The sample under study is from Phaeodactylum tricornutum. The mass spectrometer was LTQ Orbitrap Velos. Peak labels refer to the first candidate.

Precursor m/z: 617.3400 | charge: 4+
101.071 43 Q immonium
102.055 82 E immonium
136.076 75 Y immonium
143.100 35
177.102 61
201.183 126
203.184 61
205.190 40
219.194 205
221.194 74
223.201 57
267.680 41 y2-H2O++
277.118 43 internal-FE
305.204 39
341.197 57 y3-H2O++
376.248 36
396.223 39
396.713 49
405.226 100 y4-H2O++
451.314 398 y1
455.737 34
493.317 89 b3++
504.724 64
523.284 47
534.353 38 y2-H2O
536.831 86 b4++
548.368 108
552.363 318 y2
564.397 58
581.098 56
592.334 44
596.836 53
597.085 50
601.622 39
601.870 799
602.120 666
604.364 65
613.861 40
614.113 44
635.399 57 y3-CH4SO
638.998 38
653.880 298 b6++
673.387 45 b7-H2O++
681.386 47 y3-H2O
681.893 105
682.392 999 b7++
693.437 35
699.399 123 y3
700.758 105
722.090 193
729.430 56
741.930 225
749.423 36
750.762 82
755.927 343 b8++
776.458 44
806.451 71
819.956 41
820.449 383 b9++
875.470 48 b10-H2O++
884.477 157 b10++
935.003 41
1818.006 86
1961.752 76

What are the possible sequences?
[iTRAQ8plex]-K[iTRAQ8plex]TFSYAGFEQM[Oxidation]TK[iTRAQ8plex]
Estimated probability: 0.99

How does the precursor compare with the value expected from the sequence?
A theoretical m/z of 617.3421 puts the error at -3.4 ppm.

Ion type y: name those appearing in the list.
y1, y2 and y3.